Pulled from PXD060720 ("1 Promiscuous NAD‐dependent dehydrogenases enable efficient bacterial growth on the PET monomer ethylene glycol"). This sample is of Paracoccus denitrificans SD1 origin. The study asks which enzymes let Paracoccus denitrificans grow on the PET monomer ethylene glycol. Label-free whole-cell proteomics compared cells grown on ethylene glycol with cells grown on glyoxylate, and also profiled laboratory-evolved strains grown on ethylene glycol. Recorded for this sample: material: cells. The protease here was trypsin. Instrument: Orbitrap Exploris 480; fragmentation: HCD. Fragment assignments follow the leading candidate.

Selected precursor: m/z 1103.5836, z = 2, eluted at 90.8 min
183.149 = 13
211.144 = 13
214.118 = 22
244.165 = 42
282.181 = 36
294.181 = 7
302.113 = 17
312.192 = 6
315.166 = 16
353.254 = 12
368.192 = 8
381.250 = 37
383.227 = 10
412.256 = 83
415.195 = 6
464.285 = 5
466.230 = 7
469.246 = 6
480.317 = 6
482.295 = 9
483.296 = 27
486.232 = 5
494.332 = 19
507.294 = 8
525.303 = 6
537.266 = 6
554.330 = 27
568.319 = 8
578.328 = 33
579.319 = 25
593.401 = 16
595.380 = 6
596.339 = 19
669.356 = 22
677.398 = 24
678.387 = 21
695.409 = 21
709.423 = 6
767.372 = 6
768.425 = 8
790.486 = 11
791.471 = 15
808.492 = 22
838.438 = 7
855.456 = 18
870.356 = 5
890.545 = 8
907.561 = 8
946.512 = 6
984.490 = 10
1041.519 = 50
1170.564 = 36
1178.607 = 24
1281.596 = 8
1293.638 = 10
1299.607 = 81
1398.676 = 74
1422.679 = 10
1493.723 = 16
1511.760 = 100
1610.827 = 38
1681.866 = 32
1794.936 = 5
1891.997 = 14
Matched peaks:
  244.165 y2 +PK
  412.256 y4 +PA
  483.296 y5 +A
  554.330 y6 +A
  669.356 y7 +D
  768.425 y8 +V
  855.456 y9 +S
  1041.519 y11 +GE
  1170.564 y12 +E
  1299.607 y13 +E
  1398.676 y14 +V
  1511.760 y15 +L
  1610.827 y16 +V
  1681.866 y17 +A
  946.512 y19^2 +PI
  214.118 b2 +VN
  315.166 b3 +T
  525.303 b5 +PI
  596.339 b6 +A
  695.409 b7 +V
  808.492 b8 +L
  907.561 b9 +V
  838.438 y9-NH3
  1281.596 y13-H2O
  507.294 b5-H2O
  578.328 b6-H2O
  579.319 b6-NH3
  677.398 b7-H2O
  678.387 b7-NH3
  790.486 b8-H2O
  791.471 b8-NH3
  183.149 int PI-CO
  211.144 int PI
  282.181 int PIA
  294.181 int TPI-H2O
  312.192 int TPI
  381.250 int PIAV
  383.227 int TPIA
  494.332 int PIAVL
  593.401 int PIAVLV
First choice: VNTPIAVLVEEGESVDAAPAPK
Reliability: high, 99%
Chemical formula: C97H160N24O34
Precursor mass error: -0.1 ppm
Species: Paracoccus denitrificans
Order not shown by the fragments: V1-N2, P4-I5, G12-E13, P19-A20, P21-K22